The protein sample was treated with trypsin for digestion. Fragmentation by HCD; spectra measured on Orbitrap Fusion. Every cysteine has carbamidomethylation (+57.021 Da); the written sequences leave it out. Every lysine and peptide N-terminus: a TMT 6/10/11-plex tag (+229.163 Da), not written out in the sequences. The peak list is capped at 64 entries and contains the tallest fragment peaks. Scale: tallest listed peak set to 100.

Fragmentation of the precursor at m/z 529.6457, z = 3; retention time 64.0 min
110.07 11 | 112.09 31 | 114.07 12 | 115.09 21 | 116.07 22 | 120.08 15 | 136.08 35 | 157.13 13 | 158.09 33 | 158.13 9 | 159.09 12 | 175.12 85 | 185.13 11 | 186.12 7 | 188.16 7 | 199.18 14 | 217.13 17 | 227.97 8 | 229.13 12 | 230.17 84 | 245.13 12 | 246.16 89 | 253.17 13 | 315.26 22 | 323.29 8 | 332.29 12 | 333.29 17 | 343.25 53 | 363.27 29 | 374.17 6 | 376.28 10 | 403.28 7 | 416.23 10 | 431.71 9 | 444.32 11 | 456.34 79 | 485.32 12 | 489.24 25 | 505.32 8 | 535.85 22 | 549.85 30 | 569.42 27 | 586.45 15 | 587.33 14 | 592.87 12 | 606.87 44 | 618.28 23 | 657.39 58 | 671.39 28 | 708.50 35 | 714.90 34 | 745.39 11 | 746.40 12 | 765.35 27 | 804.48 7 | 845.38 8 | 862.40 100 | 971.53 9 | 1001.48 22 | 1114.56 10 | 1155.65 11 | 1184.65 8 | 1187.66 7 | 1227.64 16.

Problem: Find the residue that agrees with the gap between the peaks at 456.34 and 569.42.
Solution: The gap comes to 113.08. The residue that fits is leucine or isoleucine (L/I), residue mass 113.08.

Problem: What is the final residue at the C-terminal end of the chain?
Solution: The residue is arginine (R).

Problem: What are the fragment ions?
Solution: 175.12 -> y1 +R, 246.16 -> y2 +A, 489.24 -> y4 +NE, 618.28 -> y5 +E, 765.35 -> y6 +F, 862.40 -> y7 +P, 431.71 -> y7++, 343.25 -> b1 +I, 456.34 -> b2 +L, 569.42 -> b3 +I, 363.27 -> b4++ +R, 485.32 -> b6++ +PF, 549.85 -> b7++ +E, 606.87 -> b8++ +N, 671.39 -> b9++ +E, 158.09 -> y1-NH3, 229.13 -> y2-NH3, 374.17 -> y6-H2O++, 845.38 -> y7-NH3, 1001.48 -> y8-NH3, 1114.56 -> y9-NH3, 1227.64 -> y10-NH3, 708.50 -> b4-NH3, 403.28 -> b5-NH3++, 315.26 -> a1, 217.13 -> internal-PF-CO, 245.13 -> internal-PF, 112.09 -> imm R-NH3, 120.08 -> imm F, 230.17 -> whole tag

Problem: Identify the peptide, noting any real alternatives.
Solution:
#1 ILIRPFENEAR [0.99]

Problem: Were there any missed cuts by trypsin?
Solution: None were missed.

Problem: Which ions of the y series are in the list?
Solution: y1, y2, y4, y5, y6 and y7.

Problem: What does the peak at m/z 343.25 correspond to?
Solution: m/z 343.25 is b1: the first residue (I), charge 1+.

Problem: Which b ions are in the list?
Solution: b1, b2, b3, b4, b6, b7, b8 and b9.